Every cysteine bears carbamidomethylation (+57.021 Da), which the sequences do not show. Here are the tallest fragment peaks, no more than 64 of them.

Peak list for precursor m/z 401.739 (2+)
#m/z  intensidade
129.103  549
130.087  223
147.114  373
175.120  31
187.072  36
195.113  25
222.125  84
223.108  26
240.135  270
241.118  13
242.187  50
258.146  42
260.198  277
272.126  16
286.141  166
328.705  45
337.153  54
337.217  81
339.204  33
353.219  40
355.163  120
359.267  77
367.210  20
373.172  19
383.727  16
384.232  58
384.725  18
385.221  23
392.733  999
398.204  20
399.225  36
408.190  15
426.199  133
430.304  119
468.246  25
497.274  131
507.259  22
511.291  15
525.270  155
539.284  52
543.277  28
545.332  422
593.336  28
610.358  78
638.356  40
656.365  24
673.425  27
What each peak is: [(147.114, "y1"), (260.198, "y2"), (359.267, "y3"), (430.304, "y4"), (545.332, "y5"), (673.425, "y6"), (337.217, "y6(2+)"), (258.146, "b2"), (373.172, "b3"), (543.277, "b5"), (656.365, "b6"), (129.103, "y1-H2O"), (130.087, "y1-NH3"), (242.187, "y2-H2O"), (328.705, "y6-NH3(2+)"), (240.135, "b2-H2O"), (241.118, "b2-NH3"), (355.163, "b3-H2O"), (426.199, "b4-H2O"), (525.270, "b5-H2O"), (638.356, "b6-H2O"), (392.733, "precursor-H2O(2+)"), (187.072, "internal DA"), (286.141, "internal DAV"), (399.225, "internal DAVL")]
Peptide: EKDAVLK (likely); alternatively EKDAVIK (unlikely)
These differ only by I and L, which have the same mass.

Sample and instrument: The sample under study is from Homo sapiens. Protein digestion was performed with trypsin. Fragmented using HCD.